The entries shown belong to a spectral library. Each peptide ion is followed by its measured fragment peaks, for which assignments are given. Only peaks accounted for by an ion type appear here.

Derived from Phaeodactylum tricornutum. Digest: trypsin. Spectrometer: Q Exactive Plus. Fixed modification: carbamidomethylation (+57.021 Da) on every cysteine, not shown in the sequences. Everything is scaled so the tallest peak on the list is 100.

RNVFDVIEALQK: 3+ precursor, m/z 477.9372
101.071 6 Imm-Q
102.055 5 Imm-E
120.080 36 Imm-F
129.102 12 y1-H2O+
130.086 5 y1-NH3+
147.112 7 y1+
177.101 6 b3-NH3++
185.128 3 int. AL
201.086 6 int. EA
215.138 2 int. IE-CO
242.148 7 int. LQ
243.132 5 int. IE
257.159 8 y2-H2O+
258.143 17 y2-NH3+
271.150 3 b2+
275.169 8 y2+
296.159 2 int. IEA-H2O
313.185 2 int. ALQ
314.169 10 int. IEA
342.224 8 a3+
370.217 16 b3+
388.254 6 y3+
459.292 13 y4+
517.285 7 b4+
570.321 6 y5-H2O+
588.331 24 y5+
615.285 6 b5-NH3+
632.311 100 b5+
701.416 10 y6+
731.377 23 b6+
Probability: 0.99

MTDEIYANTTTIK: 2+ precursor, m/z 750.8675
104.053 53 Imm-M
129.102 81 y1-H2O+
130.086 22 y1-NH3+
136.075 50 Imm-Y
147.112 39 y1+
205.100 51 a2+
217.081 31 int. TD
233.094 38 b2+
245.076 48 int. DE
260.196 18 y2+
330.112 19 b3-H2O+
346.123 39 int. TDE
348.121 42 b3+
358.159 21 int. DEI
361.241 20 y3+
449.168 18 a4+
462.291 21 y4+
477.163 44 b4+
677.380 24 y6+
748.419 48 y7+
911.478 100 y8+
1024.564 26 y9+
1268.630 17 y11+
Probability: 0.99

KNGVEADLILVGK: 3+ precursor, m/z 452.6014
102.055 20 Imm-E
129.102 53 y1-H2O+
130.086 14 y1-NH3+
147.112 30 y1+
185.164 15 int. LV-CO
186.123 21 y2-H2O+
187.071 8 int. AD
187.107 7 y2-NH3+
199.180 22 int. LI-CO
201.123 17 int. VE-CO
204.134 100 y2+
213.159 7 int. LV
227.175 24 int. LI
229.117 9 int. VE
271.140 8 int. NGV
303.202 51 y3+
342.201 8 int. DLI
382.207 9 b4-NH3+
399.235 8 b4+
416.286 61 y4+
528.277 18 b5+
529.369 31 y5+
599.312 9 b6+
642.451 8 y6+
696.326 7 b7-H2O+
714.338 42 b7+
827.422 20 b8+
Probability: 0.99